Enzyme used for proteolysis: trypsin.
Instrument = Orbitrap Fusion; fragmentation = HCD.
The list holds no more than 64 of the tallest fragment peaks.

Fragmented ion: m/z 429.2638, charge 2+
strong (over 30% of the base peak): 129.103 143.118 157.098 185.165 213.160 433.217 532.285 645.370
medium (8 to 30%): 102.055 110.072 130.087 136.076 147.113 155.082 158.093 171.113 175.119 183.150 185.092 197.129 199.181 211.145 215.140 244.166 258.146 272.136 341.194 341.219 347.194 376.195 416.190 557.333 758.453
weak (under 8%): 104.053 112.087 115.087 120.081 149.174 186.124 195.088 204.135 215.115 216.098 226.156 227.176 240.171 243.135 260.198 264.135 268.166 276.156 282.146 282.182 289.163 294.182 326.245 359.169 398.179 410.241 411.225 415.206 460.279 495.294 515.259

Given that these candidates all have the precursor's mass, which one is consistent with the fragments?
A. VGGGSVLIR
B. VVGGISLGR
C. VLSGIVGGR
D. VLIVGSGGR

Choose D, VLIVGSGGR. For the b and y ions, the match counts are 3 for A, 2 for B, 5 for C and 9 for D.

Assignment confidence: very high
Assigned peaks: 185.165 [a2], 532.285 [y6], 433.217 [y5], 213.160 [b2], 645.370 [y7], 157.098 [VG internal], 129.103 [VG-28 internal], 175.119 [y1], 199.181 [LI-28 internal], 416.190 [y5-17], 158.093 [y1-17], 272.136 [y3-17], 758.453 [y8], 376.195 [y4], 515.259 [y6-17], 227.176 [LI internal], 215.115 [y2-17], 289.163 [y3], 359.169 [y4-17], 112.087 [imm(R-17)], 415.206 [y5-18], 326.245 [b3]